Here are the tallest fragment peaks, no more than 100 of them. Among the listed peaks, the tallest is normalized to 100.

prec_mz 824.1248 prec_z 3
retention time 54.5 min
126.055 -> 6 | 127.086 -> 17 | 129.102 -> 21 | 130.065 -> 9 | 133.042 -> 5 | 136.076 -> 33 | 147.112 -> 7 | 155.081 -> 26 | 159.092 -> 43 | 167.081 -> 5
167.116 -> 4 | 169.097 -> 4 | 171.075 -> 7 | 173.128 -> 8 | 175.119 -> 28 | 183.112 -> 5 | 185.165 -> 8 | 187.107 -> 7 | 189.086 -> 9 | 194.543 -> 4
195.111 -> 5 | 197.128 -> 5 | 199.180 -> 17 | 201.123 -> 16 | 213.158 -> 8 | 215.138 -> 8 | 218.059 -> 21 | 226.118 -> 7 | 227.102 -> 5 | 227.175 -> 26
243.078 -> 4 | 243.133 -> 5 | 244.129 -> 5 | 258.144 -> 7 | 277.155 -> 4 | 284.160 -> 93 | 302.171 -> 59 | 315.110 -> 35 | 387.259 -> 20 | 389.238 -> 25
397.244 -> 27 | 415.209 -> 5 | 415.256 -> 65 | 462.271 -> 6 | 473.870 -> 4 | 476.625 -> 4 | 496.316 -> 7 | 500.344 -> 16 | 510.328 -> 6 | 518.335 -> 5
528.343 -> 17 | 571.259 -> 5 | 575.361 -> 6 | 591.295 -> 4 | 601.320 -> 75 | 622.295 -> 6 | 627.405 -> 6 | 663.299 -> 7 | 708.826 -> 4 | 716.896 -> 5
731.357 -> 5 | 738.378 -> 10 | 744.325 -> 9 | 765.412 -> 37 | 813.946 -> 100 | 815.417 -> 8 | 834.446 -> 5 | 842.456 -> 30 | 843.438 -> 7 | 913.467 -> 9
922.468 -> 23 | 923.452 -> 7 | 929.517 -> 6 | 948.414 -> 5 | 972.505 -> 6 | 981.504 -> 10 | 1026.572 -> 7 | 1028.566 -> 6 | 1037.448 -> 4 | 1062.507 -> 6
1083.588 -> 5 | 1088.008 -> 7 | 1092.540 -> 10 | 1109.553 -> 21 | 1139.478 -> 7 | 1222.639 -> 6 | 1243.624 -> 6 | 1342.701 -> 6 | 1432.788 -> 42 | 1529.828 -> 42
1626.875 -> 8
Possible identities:
1) STLILVC[Carbamidomethyl]GPPPLIQTAAHPN[Deamidated]LEK (0.98)
Modifications: carbamidomethylation on C7 and deamidation on N20 | Chemical formula: C111H184N28O33S | Calculated mass: 2469.3301 Da | Precursor error: +9.1 ppm | Explained intensity: 75% | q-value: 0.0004 | From protein: NADH-cytochrome b5 reductase 2 (CYB5R2, Q6BCY4) | Location: 243-265 | Precursor neutral mass: 2469.353 Da | Residues whose order the peaks leave open: S1-T2, P11-L12, T15-A17, P19-N20, L21-E22
Peak identities: y1 (147.112) | y3 (389.238) | y5 (601.320) | y6 (738.378) | y9 (981.504) | y10 (1109.553) | y11 (1222.639) | y13 (1432.788) | y13^2 (716.896) | y14 (1529.828) | y14^2 (765.412) | y15 (1626.875) | y15^2 (813.946) | y16^2 (842.456) | y17^2 (922.468) | y19^2 (1028.566) | b2 (189.086) | b3 (302.171) | b4 (415.256) | b5 (528.343) | b6 (627.405) | y1-18 (129.102) | y2-18 (258.144) | y10-17 (1092.540) | y17-18^2 (913.467) | b2-18 (171.075) | b3-18 (284.160) | b4-18 (397.244) | b5-18 (510.328) | a4 (387.259) | a5 (500.344) | int. GP-28 (127.086) | int. GP (155.081) | int. PP-28 (167.116) | int. LV-28 (185.165) | int. PP (195.111) | int. TL-18 (197.128) | int. LI-28 (199.180) | int. LV (213.158) | int. TL (215.138) | int. C[Carbamidomethyl]G (218.059) | int. TAA-18 (226.118) | int. LI (227.175) | int. LE (243.133) | int. TAA (244.129) | int. C[Carbamidomethyl]GP (315.110) | int. PPPLI (518.335) | Imm-C(cam) (133.042)

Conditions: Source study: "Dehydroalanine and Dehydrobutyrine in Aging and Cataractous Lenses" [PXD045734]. The origin of the sample is Homo sapiens. Sample details: material: lens fiber cells; extract: urea-insoluble fraction; lens region: inner nucleus. Digest: trypsin. Instrument and fragmentation method: Q Exactive, HCD.